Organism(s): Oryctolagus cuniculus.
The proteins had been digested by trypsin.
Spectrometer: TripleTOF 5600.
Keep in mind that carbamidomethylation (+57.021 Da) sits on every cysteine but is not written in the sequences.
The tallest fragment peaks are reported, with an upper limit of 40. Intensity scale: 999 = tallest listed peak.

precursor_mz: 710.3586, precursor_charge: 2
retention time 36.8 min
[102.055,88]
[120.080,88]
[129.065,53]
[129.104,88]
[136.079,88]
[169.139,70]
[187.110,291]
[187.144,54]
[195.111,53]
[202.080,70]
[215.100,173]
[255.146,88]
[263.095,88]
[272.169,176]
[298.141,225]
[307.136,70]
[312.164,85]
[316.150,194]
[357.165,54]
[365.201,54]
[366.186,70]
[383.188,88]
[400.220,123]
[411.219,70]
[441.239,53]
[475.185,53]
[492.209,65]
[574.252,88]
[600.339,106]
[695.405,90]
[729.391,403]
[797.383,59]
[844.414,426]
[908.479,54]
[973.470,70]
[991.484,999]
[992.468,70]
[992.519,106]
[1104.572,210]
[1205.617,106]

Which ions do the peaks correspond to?
272.17 y2
600.34 y5
729.39 y6
365.20 y6++
844.41 y7
991.48 y8
1104.57 y9
1205.62 y10
215.10 b2
316.15 b3
255.15 y2-NH3
973.47 y8-H2O
298.14 b3-H2O
411.22 b4-H2O
187.11 a2
102.06 imm E
120.08 imm F

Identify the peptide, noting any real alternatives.
DVTIFDETVQPR [very high, 99%]

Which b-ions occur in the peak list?
b2 and b3.